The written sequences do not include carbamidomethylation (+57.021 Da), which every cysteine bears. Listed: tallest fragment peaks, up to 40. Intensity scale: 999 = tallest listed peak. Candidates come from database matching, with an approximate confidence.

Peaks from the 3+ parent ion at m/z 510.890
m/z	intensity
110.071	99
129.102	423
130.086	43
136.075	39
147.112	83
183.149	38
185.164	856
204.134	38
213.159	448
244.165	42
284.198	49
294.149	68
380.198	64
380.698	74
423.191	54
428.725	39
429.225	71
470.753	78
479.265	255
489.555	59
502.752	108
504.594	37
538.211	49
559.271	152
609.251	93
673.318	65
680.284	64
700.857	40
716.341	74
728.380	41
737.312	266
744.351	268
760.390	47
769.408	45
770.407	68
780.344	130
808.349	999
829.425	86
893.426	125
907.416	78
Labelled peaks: {"H immonium": 110.071, "y1-H2O": 129.102, "y1-NH3": 130.086, "Y immonium": 136.075, "y1": 147.112, "y2": 244.165, "p-CH4SO³⁺": 489.555}
Top candidate: HLDDEM[Oxidation]HETYPK
Certainty: low
Measured neutral mass: 1529.648 Da
Likely also present: LVAGAADM[Oxidation]EK, 2+, precursor 510.75. Ions: b2 213.159, b3 284.198, y3 423.191, y5 609.251, y7 737.312, y8 808.349, y9 907.416

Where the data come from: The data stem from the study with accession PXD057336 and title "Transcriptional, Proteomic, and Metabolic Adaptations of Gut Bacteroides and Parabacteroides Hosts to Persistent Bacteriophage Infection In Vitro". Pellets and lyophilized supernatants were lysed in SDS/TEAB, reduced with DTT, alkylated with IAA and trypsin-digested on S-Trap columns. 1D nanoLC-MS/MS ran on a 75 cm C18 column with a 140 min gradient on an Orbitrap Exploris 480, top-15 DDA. Proteolytic enzyme: trypsin. Which instrument and fragmentation? Orbitrap Exploris 480 and HCD.